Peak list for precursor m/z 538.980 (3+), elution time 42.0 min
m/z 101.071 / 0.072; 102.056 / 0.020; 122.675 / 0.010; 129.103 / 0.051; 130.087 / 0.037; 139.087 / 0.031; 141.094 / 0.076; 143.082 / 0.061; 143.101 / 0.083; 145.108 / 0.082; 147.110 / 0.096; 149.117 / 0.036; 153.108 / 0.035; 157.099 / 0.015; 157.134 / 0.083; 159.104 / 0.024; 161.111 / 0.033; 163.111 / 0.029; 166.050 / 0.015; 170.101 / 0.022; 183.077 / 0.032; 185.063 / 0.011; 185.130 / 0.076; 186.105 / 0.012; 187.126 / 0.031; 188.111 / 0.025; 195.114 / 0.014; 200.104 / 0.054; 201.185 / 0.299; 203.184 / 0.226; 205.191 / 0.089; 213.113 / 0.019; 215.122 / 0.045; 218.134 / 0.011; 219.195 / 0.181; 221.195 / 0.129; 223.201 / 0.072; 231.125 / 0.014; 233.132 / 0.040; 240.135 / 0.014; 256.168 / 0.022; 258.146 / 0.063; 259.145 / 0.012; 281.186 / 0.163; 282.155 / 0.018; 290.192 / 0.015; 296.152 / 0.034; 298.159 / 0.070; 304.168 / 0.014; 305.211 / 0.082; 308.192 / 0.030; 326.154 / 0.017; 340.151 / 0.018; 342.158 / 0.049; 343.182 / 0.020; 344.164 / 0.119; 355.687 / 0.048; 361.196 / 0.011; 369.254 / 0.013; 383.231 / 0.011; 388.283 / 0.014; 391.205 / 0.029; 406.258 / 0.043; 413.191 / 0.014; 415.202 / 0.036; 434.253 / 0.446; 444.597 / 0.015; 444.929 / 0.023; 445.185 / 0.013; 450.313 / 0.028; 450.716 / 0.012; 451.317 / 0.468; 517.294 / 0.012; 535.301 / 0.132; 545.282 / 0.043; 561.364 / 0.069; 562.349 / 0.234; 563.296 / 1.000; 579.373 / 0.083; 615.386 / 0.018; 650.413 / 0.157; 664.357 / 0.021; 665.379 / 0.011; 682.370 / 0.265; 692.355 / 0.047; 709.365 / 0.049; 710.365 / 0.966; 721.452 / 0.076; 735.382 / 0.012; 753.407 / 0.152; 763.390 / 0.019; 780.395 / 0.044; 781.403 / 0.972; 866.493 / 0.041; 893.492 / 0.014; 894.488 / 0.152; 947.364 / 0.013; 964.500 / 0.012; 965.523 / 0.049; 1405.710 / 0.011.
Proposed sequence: [iTRAQ8plex]-EEFALAAQK[iTRAQ8plex] (high)
Modifications: an iTRAQ 8-plex tag on the N-terminus and an iTRAQ 8-plex tag on K9
Chemical formula: C59[13C]14H119N17[15N]2O21
Share of listed intensity explained: 66%
Backbone bonds with an ion: 8 of 8
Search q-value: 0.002
Protein match: Electrogenic aspartate/glutamate antiporter SLC25A13, mitochondrial (Slc25a13, F1LZW6)
Measured neutral mass: 1613.918 Da
Peak assignments:
ion	m/z
y1	451.32
y2	579.37
y2++	290.19
y3	650.41
y4	721.45
b1	434.25
b2	563.30
b3	710.37
b4	781.40
b5	894.49
b6	965.52
y2-H2O	561.36
y2-NH3	562.35
b2-H2O	545.28
b3-H2O	692.36
b4-H2O	763.39
a1	406.26
a2	535.30
a3	682.37
a4	753.41
a5	866.49
AA internal	143.08
AL-CO internal	157.13
AL internal	185.13
AQ internal	200.10
ALA internal	256.17
imm. Q	101.07
imm. E	102.06
intact tag	305.21

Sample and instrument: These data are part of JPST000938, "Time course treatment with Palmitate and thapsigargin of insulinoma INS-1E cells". Sample organism: Rattus rattus. Experimental condition: material: INS-1E insulinoma cells; strain: INS-1E. Protease: trypsin. The instrument in this experiment was LTQ Orbitrap Velos; ions were fragmented by HCD.